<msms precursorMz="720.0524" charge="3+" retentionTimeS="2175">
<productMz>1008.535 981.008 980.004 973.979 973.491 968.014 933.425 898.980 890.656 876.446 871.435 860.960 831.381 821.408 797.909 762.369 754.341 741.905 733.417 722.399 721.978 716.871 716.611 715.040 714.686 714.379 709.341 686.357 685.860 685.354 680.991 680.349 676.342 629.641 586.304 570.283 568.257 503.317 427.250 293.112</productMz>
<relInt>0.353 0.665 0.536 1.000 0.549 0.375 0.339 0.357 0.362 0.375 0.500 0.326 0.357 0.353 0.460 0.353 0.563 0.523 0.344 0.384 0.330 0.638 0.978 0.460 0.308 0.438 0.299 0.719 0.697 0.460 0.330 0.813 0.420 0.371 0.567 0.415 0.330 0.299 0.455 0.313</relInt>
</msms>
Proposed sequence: AKYELALPTYFETQKLDK, fairly high, 90%
Molecular formula: C101H156N22O30
Monoisotopic mass: 2157.1358 Da
Precursor error: -0.2 ppm
Intensity explained: 27%
Bond coverage: 6 of 17
Measured neutral mass: 2157.135 Da
Fragment annotation: 503.32 y_4+, 586.30 y_9++, 676.34 y_11-H2O++, 685.35 y_11++, 685.86 y_11++ iso1, 686.36 y_11++ iso2, 714.38 precursor-NH3+++, 741.91 y_12++, 980.00 y_16++, 1008.54 y_8+

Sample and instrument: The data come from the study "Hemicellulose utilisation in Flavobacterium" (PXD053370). The sample is from Flavobacterium sp. F52. The digestion used trypsin. Instrument: Orbitrap Fusion.